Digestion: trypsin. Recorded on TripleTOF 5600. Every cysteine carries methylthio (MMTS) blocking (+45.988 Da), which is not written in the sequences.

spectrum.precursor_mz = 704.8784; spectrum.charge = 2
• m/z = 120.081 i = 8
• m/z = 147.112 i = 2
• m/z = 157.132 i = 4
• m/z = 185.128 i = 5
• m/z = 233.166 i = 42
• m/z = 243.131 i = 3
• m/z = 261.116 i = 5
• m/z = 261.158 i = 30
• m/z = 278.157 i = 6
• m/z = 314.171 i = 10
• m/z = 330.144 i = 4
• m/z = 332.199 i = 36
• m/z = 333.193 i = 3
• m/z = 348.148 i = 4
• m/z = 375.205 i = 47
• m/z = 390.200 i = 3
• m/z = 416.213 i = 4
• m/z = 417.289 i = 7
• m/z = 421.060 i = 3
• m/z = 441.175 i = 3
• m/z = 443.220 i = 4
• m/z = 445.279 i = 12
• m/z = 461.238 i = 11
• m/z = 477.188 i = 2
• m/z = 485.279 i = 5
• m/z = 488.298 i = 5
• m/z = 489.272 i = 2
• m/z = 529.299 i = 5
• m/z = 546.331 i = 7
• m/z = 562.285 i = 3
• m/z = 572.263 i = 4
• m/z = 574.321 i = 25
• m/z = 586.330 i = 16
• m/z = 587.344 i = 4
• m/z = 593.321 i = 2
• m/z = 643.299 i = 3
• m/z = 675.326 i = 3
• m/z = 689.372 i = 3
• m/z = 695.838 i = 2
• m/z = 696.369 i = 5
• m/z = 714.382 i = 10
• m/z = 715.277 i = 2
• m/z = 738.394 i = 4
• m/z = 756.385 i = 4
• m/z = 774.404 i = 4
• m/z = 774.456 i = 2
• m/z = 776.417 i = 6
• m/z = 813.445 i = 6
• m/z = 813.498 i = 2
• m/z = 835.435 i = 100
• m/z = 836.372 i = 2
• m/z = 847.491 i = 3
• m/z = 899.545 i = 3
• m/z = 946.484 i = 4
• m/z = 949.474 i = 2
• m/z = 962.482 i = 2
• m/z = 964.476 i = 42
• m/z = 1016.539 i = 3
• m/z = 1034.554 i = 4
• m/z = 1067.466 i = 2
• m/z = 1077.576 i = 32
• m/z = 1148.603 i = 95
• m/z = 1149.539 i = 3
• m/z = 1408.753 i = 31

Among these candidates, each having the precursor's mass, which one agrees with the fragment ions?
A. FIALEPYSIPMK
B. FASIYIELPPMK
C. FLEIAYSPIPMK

Candidate A, FIALEPYSIPMK.

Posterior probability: 0.99
Identified fragments: y1 = 147.112 | y2 = 278.157 | y3 = 375.205 | y4 = 488.298 | y6 = 738.394 | y7 = 835.435 | y8 = 964.476 | y9 = 1077.576 | y10 = 1148.603 | b2 = 261.158 | b3 = 332.199 | b4 = 445.279 | b5 = 574.321 | b9 = 1034.554 | y8-H2O = 946.484 | b9-H2O = 1016.539 | a2 = 233.166 | a4 = 417.289 | a5 = 546.331 | parent-NH3++ = 696.369 | parent = 1408.753 | IA-CO internal = 157.132 | IA internal = 185.128 | LE internal = 243.131 | ALE internal = 314.171 | PYSI internal = 461.238 | imm. F = 120.081